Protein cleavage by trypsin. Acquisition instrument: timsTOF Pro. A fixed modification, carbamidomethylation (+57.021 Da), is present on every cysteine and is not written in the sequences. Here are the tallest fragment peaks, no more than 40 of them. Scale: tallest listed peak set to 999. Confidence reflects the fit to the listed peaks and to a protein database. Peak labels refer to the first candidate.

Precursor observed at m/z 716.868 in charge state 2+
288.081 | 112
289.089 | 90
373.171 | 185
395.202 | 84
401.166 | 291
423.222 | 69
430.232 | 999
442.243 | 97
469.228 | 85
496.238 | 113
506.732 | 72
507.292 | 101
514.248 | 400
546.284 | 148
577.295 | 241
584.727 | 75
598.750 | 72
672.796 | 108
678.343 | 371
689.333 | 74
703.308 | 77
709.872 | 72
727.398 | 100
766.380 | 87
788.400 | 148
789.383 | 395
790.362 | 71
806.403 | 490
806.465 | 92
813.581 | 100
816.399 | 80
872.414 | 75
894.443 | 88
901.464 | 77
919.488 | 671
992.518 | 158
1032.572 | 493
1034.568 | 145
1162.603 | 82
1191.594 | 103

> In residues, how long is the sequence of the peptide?
The peptide is 13 residues long.

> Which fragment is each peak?
430.232: y4; 577.295: y5 +F; 678.343: y6 +T; 806.403: y7 +Q; 919.488: y8 +L; 1032.572: y9 +L; 288.081: b3 +GDD; 401.166: b4 +I; 514.248: b5 +L; 788.400: y7-H2O; 789.383: y7-NH3; 901.464: y8-H2O; 496.238: b5-H2O; 373.171: a4

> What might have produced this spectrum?
#1 GDDILLQTFPEGK (confidence 99%)

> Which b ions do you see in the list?
b3, b4 and b5.

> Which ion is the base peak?
m/z 430.232 = y4; the last 4 residues (PEGK), charge 1+.